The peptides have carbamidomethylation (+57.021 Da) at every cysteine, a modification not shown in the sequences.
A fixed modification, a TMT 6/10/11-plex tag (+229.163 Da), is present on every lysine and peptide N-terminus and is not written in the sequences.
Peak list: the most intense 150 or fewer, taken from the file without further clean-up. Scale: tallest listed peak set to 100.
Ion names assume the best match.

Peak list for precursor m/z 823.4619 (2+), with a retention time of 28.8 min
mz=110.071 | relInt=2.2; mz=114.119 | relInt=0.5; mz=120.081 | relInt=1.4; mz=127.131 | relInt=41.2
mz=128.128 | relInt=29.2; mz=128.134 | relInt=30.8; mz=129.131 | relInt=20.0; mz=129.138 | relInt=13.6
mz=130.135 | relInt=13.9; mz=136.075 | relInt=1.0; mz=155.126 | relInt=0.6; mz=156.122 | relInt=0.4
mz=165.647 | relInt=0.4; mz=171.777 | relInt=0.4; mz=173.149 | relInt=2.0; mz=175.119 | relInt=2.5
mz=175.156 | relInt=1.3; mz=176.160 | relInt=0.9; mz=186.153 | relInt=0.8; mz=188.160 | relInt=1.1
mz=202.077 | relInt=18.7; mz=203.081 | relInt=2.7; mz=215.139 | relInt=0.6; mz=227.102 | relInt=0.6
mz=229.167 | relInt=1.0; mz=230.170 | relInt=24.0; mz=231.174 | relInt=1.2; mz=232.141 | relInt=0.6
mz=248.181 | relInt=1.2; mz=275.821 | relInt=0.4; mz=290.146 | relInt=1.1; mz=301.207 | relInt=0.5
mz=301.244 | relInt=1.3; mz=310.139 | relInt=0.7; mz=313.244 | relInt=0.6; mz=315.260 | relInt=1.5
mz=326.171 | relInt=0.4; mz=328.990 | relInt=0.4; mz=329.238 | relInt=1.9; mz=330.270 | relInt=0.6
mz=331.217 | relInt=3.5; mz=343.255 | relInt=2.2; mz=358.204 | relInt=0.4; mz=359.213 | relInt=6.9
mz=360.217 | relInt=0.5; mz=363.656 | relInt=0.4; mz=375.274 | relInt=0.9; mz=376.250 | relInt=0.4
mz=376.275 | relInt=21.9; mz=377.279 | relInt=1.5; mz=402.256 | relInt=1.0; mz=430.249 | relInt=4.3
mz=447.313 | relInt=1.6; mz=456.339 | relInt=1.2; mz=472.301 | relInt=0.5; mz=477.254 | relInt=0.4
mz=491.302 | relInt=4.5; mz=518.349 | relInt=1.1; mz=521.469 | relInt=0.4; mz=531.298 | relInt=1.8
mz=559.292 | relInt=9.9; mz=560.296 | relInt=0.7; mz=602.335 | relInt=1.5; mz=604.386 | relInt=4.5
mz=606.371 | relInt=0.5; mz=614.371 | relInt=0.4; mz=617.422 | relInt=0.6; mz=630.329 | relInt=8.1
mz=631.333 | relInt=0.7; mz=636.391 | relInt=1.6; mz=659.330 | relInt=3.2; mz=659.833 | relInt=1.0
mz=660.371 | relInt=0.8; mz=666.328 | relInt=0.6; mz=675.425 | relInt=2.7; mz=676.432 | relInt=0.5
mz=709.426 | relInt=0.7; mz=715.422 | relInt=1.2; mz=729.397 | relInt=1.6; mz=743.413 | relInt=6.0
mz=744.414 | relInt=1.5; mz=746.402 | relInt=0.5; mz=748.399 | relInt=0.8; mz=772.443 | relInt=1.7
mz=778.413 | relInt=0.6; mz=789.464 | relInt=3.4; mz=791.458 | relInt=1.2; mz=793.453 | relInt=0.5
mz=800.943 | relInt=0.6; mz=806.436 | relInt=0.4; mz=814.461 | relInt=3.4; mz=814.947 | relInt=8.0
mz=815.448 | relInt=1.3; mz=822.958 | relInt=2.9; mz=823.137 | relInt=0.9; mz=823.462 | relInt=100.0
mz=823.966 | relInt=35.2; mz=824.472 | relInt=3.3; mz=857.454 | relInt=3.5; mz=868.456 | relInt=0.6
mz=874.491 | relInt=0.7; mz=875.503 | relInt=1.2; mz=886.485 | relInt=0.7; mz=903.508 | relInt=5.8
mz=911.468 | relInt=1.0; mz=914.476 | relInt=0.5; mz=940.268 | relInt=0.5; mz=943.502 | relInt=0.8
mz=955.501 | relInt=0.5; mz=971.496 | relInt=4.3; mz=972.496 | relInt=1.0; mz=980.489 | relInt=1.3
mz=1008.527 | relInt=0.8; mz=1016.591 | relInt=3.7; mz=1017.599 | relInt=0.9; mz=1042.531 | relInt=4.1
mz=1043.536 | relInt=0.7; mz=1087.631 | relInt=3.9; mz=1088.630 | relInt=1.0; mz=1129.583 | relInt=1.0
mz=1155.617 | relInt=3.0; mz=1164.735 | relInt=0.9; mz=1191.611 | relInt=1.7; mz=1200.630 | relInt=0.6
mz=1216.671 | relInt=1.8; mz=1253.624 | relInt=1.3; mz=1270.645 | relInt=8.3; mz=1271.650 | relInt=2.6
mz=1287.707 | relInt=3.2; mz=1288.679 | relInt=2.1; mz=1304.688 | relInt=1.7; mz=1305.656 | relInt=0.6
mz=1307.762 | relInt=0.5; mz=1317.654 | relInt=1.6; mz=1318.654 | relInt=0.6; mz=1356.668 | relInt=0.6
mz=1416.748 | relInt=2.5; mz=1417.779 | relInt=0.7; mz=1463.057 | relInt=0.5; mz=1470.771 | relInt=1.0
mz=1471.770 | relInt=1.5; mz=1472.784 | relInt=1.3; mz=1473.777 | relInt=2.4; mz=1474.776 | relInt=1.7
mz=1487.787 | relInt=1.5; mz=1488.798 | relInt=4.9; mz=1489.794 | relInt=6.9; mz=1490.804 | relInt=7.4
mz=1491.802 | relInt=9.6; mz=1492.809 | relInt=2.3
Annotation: 823.46 -> p^2 | 127.13 -> reporter | 823.97 -> p^2+i | 128.13 -> reporter | 128.13 -> reporter | 230.17 -> tag ion | 376.28 -> y1 | 129.13 -> reporter | 130.14 -> reporter | 129.14 -> reporter | 559.29 -> b3 | 1270.65 -> b10 | 630.33 -> b4 | 814.95 -> p-17^2 | 359.21 -> b1 | 743.41 -> b5 | 903.51 -> y6 | 491.30 -> y2 | 604.39 -> y3 | 971.50 -> b7 | 430.25 -> b2 | 1042.53 -> b8 | 1087.63 -> y8 | 1016.59 -> y7 | 857.45 -> b6 | 331.22 -> a1 | 789.46 -> y5 | 814.46 -> p-18^2 | 824.47 -> p^2+2i | 1287.71 -> y10 | 1155.62 -> b9 | 675.43 -> y4 | 1271.65 -> b10+i | 531.30 -> a3 | 1216.67 -> y9 | 772.44 -> y5-17 | 744.41 -> b5+i | 377.28 -> y1+i | 602.34 -> a4 | 1253.62 -> b10-17 | 815.45 -> p-17^2+i | 231.17 -> tag ion+i | 715.42 -> a5 | 972.50 -> b7+i | 402.26 -> a2 | 1088.63 -> y8+i | 1017.60 -> y7+i | 943.50 -> a7 | 1043.54 -> b8+i | 886.49 -> y6-17 | 631.33 -> b4+i | 560.30 -> b3+i | 676.43 -> y4+i | 360.22 -> b1+i
Best candidate: EAEALNNALDK
ID confidence: secure, 99%
Calculated monoisotopic mass: 1644.9088 Da; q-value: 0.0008

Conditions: Origin (species): Chryseobacterium sp. P567. The sample: strain: WX1; material: cells; time: 24 h; medium: doxycycline degradation medium. Proteolytic enzyme: trypsin. Fragmentation: HCD; instrument: Orbitrap Exploris 480.